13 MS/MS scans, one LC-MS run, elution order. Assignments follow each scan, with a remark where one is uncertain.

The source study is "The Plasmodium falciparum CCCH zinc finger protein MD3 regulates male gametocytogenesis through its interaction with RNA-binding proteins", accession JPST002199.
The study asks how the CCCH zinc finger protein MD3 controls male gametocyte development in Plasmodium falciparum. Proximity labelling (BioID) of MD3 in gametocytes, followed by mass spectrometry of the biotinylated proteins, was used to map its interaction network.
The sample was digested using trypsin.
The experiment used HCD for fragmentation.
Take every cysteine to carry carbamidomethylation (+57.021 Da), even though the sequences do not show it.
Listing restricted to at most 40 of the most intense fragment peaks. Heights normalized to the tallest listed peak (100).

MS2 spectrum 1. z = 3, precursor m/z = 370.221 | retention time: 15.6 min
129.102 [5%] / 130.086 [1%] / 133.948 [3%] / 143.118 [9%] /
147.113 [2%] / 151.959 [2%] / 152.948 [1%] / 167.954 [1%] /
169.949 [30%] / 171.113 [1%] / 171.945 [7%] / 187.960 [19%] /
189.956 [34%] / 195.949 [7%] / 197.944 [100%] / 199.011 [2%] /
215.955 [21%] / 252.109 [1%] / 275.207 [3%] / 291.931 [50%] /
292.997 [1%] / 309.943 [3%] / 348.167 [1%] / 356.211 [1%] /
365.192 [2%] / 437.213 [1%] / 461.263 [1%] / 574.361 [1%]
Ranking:
1) AVINHLADKK [0.90]
Residues whose order the peaks leave open: A1-V2, I3-N4, L6-D8
What each peak is: 129.102 [y1-H2O], 130.086 [y1-NH3], 143.118 [a2], 147.113 [y1], 171.113 [b2], 275.207 [y2], 356.211 [y6^2], 574.361 [y5]

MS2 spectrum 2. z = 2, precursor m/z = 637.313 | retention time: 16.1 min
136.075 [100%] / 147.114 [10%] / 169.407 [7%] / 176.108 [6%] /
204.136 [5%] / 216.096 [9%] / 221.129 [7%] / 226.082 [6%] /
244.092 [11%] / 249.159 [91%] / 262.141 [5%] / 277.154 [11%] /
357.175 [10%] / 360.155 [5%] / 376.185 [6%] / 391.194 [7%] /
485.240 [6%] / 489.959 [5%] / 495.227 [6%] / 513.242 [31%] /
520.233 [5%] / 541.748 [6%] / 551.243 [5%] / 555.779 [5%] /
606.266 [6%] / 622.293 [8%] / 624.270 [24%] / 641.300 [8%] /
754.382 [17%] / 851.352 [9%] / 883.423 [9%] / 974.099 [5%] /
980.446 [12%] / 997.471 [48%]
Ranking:
1) YINEIQHNDK [0.99]
Residues whose order the peaks leave open: none
What each peak is: 136.075 [imm Y], 147.114 [y1], 216.096 [internal NE-CO], 226.082 [internal NE-H2O], 244.092 [internal NE], 249.159 [a2], 262.141 [y2], 277.154 [b2], 357.175 [internal INE], 376.185 [y3], 391.194 [b3], 495.227 [y4-H2O], 513.242 [y4], 520.233 [b4], 555.779 [y9^2], 624.270 [y5-NH3], 641.300 [y5], 754.382 [y6], 883.423 [y7], 980.446 [y8-NH3], 997.471 [y8]

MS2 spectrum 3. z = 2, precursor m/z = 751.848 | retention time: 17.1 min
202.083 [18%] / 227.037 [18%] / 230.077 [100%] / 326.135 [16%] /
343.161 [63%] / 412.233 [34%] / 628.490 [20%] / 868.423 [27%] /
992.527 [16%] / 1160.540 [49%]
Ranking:
1) NDIYEDNNIHQK [0.90]
Residues whose order the peaks leave open: N1-D2, Y4-E5, D6-I9, H10-K12
What each peak is: 202.083 [a2], 230.077 [b2], 326.135 [b3-NH3], 343.161 [b3], 412.233 [y3], 868.423 [y7], 1160.540 [y9]

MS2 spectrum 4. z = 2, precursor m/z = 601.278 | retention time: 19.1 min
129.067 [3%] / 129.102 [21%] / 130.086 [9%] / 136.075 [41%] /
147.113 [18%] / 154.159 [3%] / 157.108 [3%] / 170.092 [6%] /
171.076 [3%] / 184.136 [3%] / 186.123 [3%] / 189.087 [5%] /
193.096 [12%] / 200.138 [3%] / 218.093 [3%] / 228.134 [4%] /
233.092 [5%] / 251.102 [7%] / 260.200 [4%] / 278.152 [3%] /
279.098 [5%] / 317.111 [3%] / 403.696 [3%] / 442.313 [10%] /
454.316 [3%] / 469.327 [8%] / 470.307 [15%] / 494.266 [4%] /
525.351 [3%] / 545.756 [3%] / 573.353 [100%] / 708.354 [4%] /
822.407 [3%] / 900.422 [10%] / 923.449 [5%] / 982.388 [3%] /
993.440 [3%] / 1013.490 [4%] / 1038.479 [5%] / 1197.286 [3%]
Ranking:
1) YDTNGNYNIK [0.99]
Residues whose order the peaks leave open: G5-N8
What each peak is: 129.102 [y1-H2O], 130.086 [y1-NH3], 136.075 [imm Y], 147.113 [y1], 251.102 [a2], 260.200 [y2], 279.098 [b2], 708.354 [y6], 822.407 [y7], 923.449 [y8], 1038.479 [y9]

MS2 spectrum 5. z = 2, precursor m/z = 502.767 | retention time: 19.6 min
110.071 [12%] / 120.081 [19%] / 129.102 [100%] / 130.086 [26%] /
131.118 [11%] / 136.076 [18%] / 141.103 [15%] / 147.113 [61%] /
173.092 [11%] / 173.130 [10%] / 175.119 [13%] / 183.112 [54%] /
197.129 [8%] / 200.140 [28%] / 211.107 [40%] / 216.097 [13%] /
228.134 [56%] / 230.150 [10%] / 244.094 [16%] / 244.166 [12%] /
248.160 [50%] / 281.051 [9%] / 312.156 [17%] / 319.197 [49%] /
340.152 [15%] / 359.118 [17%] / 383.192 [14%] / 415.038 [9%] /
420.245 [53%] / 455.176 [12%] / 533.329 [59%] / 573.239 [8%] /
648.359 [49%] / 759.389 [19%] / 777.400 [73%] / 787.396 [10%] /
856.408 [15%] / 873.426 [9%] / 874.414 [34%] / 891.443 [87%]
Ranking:
1) LNEDLTATK [0.99]
Residues whose order the peaks leave open: none
What each peak is: 129.102 [y1-H2O], 130.086 [y1-NH3], 147.113 [y1], 173.092 [internal TA], 200.140 [a2], 211.107 [b2-NH3], 216.097 [internal NE-CO], 228.134 [b2], 230.150 [y2-H2O], 244.094 [internal NE], 248.160 [y2], 319.197 [y3], 340.152 [b3-NH3], 359.118 [internal NED], 420.245 [y4], 455.176 [b4-NH3], 533.329 [y5], 648.359 [y6], 759.389 [y7-H2O], 777.400 [y7], 873.426 [y8-H2O], 874.414 [y8-NH3], 891.443 [y8]

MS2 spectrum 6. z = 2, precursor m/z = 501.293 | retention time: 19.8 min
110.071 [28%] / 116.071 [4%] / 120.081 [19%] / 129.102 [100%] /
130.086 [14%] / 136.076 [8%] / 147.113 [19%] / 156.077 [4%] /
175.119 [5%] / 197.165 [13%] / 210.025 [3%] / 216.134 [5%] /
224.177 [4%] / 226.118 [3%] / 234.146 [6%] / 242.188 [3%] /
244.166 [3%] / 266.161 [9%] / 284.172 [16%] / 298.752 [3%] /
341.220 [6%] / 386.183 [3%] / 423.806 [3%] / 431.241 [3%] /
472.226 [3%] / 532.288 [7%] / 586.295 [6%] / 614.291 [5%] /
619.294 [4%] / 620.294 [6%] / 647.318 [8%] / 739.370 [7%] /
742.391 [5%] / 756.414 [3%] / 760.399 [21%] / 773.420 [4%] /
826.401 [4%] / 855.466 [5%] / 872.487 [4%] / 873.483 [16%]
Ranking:
1) KILDTFHK [0.99]
Residues whose order the peaks leave open: none
What each peak is: 110.071 [imm H], 120.081 [imm F], 129.102 [y1-H2O], 130.086 [y1-NH3], 147.113 [y1], 224.177 [b2-H2O], 242.188 [b2], 266.161 [y2-H2O], 284.172 [y2], 386.183 [internal TFH], 431.241 [y3], 532.288 [y4], 647.318 [y5], 742.391 [y6-H2O], 760.399 [y6], 855.466 [b7], 873.483 [y7]

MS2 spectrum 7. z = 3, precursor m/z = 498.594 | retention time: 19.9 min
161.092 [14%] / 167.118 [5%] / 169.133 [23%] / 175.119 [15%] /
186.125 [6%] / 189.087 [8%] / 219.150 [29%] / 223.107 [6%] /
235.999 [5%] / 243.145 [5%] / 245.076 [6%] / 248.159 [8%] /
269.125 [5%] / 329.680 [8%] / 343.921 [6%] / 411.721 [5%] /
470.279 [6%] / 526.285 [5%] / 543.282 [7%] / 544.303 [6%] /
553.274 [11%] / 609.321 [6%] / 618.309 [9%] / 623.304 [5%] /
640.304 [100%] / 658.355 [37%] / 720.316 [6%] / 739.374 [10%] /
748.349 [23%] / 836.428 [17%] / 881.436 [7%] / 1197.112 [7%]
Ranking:
1) TSNKLNPVSYNTR [0.99]
Residues whose order the peaks leave open: T1-S2, N3-N6, Y10-T12
What each peak is: 161.092 [a2], 175.119 [y1], 189.087 [b2], 243.145 [internal NK], 329.680 [b6^2], 553.274 [y4], 640.304 [y5], 658.355 [b6], 739.374 [y6], 836.428 [y7]

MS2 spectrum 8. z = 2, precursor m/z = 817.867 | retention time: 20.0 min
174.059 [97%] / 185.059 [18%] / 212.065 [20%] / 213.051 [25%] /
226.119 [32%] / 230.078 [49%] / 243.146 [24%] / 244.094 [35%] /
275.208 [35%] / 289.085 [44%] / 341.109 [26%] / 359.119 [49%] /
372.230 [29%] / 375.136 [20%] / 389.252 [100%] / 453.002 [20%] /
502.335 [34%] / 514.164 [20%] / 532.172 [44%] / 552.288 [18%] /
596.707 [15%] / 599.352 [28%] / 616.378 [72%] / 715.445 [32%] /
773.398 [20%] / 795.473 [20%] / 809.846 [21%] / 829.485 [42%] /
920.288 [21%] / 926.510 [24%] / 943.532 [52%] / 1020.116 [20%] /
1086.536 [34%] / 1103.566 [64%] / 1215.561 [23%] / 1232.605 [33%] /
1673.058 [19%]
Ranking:
1) [Acetyl]-MDNECNNVNINKK [0.99]
Residues whose order the peaks leave open: none
What each peak is: 174.059 [b1], 230.078 [internal DN], 243.146 [internal NK], 244.094 [internal NE], 275.208 [y2], 289.085 [b2], 341.109 [internal DNE-H2O], 359.119 [internal DNE], 375.136 [a3], 389.252 [y3], 502.335 [y4], 514.164 [b4-H2O], 532.172 [b4], 552.288 [y9^2], 599.352 [y5-NH3], 616.378 [y5], 715.445 [y6], 829.485 [y7], 920.288 [b7], 926.510 [y8-NH3], 943.532 [y8], 1086.536 [y9-NH3], 1103.566 [y9], 1232.605 [y10]

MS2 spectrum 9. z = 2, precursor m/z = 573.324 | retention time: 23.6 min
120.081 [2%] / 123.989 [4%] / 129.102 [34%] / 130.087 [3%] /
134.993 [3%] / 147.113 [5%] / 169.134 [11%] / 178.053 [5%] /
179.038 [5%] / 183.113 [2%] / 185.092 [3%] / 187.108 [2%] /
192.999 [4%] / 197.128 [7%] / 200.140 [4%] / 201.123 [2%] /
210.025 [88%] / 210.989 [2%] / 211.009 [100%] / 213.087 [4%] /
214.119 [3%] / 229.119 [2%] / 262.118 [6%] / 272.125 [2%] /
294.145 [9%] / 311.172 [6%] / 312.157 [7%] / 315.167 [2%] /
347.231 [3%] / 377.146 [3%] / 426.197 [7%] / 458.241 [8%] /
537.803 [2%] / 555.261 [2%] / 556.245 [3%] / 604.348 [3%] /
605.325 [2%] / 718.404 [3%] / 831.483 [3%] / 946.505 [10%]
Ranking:
1) AKDILEETVK [0.90]
Residues whose order the peaks leave open: T8-V9
What each peak is: 129.102 [y1-H2O], 130.087 [y1-NH3], 147.113 [y1], 183.113 [b2-NH3], 200.140 [b2], 315.167 [b3], 347.231 [y3], 537.803 [y9^2], 605.325 [y5], 718.404 [y6], 831.483 [y7], 946.505 [y8]

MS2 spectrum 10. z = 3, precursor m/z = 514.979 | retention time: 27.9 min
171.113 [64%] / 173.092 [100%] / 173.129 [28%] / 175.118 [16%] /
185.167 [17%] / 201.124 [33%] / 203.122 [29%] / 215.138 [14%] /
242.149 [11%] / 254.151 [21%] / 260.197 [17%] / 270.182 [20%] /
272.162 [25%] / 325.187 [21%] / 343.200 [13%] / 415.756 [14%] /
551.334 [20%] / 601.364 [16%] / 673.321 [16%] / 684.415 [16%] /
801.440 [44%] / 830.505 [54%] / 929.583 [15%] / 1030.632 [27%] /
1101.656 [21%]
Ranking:
1) TAVAVATVTNGKGLIK [0.99]
Residues whose order the peaks leave open: T1-A2, T9-L14, I15-K16
What each peak is: 171.113 [internal AV], 173.092 [b2], 173.129 [internal TV-CO], 201.124 [internal TV], 242.149 [internal AVA], 254.151 [b3-H2O], 260.197 [y2], 270.182 [internal VAV], 272.162 [b3], 325.187 [b4-H2O], 343.200 [b4], 415.756 [y8^2], 551.334 [y11^2], 830.505 [y8], 929.583 [y9], 1030.632 [y10], 1101.656 [y11]

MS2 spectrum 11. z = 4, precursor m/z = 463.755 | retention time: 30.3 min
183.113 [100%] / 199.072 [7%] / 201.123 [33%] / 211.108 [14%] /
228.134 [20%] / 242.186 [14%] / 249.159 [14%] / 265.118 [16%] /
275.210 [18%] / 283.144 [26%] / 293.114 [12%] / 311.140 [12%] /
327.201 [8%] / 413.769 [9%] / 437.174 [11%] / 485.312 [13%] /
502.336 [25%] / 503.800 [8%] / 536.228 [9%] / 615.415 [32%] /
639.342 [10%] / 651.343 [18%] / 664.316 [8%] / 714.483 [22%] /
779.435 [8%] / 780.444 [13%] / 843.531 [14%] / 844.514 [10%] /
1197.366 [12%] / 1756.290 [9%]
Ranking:
1) EVNNNKFYEVLNLKK [0.90]
Residues whose order the peaks leave open: E1-F7, N12-L13
What each peak is: 201.123 [a2], 211.108 [b2-H2O], 275.210 [y2], 327.201 [internal VLN], 485.312 [y4-NH3], 502.336 [y4], 503.800 [y8^2], 615.415 [y5], 714.483 [y6], 843.531 [y7]

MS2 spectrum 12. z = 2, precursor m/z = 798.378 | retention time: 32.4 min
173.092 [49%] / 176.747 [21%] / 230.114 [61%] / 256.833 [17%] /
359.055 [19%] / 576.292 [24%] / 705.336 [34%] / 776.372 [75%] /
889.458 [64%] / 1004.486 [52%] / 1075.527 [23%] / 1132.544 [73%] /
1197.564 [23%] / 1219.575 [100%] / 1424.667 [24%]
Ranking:
1) TAGFSGADIAELCQR [0.50]
2) TAGFSGADLAELCQR [0.50]
The I/L forms fit the peaks equally well.
What each peak is under the best match: 173.092 [b2], 230.114 [b3], 576.292 [y4], 705.336 [y5], 776.372 [y6], 889.458 [y7], 1004.486 [y8], 1075.527 [y9], 1132.544 [y10], 1219.575 [y11]

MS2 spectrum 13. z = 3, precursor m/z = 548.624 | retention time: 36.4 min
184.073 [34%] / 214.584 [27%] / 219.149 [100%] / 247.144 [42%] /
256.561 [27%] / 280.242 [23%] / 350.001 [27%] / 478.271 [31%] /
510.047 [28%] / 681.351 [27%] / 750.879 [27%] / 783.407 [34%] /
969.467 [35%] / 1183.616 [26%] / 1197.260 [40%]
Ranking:
1) VFVSNKWGFTPFSK [0.90]
Residues whose order the peaks leave open: V1-F2, V3-K6, G8-T10, P11-K14
What each peak is: 219.149 [a2], 247.144 [b2], 478.271 [y4], 783.407 [y7], 969.467 [y8]